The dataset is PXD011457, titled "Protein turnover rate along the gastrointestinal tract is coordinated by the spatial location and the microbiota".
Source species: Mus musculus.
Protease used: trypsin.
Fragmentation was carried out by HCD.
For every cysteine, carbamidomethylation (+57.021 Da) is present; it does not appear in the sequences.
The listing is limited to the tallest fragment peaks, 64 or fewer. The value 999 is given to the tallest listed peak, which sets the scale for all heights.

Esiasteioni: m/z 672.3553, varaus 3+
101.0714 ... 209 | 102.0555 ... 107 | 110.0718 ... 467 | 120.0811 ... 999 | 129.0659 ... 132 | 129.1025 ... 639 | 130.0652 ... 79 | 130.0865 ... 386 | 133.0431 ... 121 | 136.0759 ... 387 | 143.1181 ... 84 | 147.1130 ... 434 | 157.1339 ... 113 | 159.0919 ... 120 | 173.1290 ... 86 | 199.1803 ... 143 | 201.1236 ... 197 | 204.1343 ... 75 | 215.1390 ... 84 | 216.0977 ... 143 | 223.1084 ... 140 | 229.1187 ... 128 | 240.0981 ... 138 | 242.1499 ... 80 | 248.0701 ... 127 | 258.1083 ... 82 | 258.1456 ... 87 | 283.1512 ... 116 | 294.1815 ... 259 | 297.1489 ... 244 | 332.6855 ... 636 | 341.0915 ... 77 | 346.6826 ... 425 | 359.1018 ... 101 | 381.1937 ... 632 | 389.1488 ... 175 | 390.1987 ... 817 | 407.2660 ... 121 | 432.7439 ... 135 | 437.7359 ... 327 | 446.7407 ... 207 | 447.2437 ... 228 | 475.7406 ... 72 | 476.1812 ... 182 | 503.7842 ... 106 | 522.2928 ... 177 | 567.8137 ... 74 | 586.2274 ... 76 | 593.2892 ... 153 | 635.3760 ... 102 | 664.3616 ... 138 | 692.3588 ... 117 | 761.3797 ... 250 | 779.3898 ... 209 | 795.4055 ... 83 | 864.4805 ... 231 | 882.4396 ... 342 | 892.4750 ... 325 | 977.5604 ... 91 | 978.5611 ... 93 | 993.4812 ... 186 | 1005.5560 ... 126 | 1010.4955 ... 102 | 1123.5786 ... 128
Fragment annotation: 147.1130 y1 +K, 294.1815 y2 +F, 407.2660 y3 +L, 204.1343 y3(2+), 522.2928 y4 +D, 635.3760 y5 +I, 795.4055 y6 +C, 882.4396 y7 +S, 1010.4955 y8 +Q, 1123.5786 y9 +L, 593.2892 b5, 297.1489 b5(2+), 692.3588 b6 +V, 346.6826 b6(2+), 779.3898 b7 +S, 390.1987 b7(2+), 892.4750 b8 +L, 446.7407 b8(2+), 1005.5560 b9 +L, 129.1025 y1-H2O, 130.0865 y1-NH3, 761.3797 b7-H2O, 381.1937 b7-H2O(2+), 437.7359 b8-H2O(2+), 664.3616 a6, 864.4805 a8, 977.5604 a9, 173.1290 SL-CO internal, 201.1236 SL internal, 216.0977 QS internal, 229.1187 ID internal, 242.1499 LQ internal, 248.0701 SC internal, 389.1488 CID internal, 476.1812 SCID internal, 101.0714 immonium Q, 110.0718 immonium H, 120.0811 immonium F, 133.0431 immonium C(cam), 447.2437 b8(2+) 13C, 978.5611 a9 13C
Peptide matches:
1) HARNNVSLLQSCIDLFK [99%]
Modified residues: only the fixed ones
Elemental formula: C87H143N27O26S
Cleavages seen: 12 of 16
Protein's organism: Mus musculus
Order not fixed by the main ion series: H1-N5